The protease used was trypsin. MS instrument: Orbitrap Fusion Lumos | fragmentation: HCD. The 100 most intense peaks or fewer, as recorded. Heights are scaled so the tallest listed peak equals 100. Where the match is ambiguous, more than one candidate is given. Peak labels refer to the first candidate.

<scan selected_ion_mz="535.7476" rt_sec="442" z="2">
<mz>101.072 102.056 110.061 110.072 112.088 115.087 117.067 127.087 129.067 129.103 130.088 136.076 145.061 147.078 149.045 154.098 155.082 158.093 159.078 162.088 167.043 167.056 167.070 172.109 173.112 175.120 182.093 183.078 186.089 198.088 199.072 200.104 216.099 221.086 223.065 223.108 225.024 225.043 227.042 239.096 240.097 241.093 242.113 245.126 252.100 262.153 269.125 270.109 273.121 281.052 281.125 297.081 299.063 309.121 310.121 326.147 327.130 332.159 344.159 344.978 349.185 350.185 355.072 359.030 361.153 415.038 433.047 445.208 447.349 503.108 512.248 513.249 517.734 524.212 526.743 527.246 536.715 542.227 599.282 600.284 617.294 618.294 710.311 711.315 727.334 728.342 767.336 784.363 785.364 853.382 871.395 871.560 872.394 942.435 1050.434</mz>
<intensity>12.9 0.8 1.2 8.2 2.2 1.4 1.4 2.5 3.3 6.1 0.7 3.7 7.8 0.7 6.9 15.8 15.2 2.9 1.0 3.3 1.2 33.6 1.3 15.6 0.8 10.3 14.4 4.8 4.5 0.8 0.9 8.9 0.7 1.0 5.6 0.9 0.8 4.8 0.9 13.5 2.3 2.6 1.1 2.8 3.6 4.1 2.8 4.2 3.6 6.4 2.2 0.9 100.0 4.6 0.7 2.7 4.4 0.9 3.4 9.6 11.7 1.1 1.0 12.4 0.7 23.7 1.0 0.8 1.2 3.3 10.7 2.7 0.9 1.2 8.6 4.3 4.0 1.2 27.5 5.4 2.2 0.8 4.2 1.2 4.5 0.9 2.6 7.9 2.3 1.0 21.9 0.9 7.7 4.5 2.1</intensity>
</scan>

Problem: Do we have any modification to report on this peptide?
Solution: No modification to report.

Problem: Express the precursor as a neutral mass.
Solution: 1069.481 Da; that is (m/z − 1.00728) times 2.

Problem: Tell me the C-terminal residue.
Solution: R (arginine).

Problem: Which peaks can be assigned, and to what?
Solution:
175.12 → y1 +R
262.15 → y2 +S
349.19 → y3 +S
512.25 → y4 +Y
599.28 → y5 +S
727.33 → y6 +Q
784.36 → y7 +G
871.40 → y8 +S
942.44 → y9 +A
200.10 → b2 +QA
344.16 → b4 +SG
158.09 → y1-NH3
245.13 → y2-NH3
332.16 → y3-NH3
710.31 → y6-NH3
767.34 → y7-NH3
853.38 → y8-H2O
182.09 → b2-H2O
183.08 → b2-NH3
269.13 → b3-H2O
270.11 → b3-NH3
326.15 → b4-H2O
327.13 → b4-NH3
542.23 → b6-NH3
101.07 → a1
172.11 → a2
526.74 → precursor-H2O++
198.09 → int(ASG-H2O)
216.10 → int(ASG)
273.12 → int(SGQ)
112.09 → imm(R-NH3)
136.08 → imm(Y)
173.11 → a2 isotope
350.19 → y3 isotope
513.25 → y4 isotope
527.25 → precursor-H2O++ isotope
600.28 → y5 isotope
711.32 → y6-NH3 isotope
728.34 → y6 isotope
785.36 → y7 isotope
872.39 → y8 isotope

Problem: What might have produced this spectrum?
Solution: QASGQSYSSR 0.99

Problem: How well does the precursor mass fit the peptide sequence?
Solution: Referenced to the computed m/z of 535.7467, the error is +1.7 ppm.

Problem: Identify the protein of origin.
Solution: Keratin, type I cytoskeletal 16 (KRT16, P08779), residues 432 to 441.

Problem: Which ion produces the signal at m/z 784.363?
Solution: The ion at m/z 784.363 is y7, corresponding to the last 7 residues (GQSYSSR), charge 1+.

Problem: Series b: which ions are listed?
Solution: b2 and b4.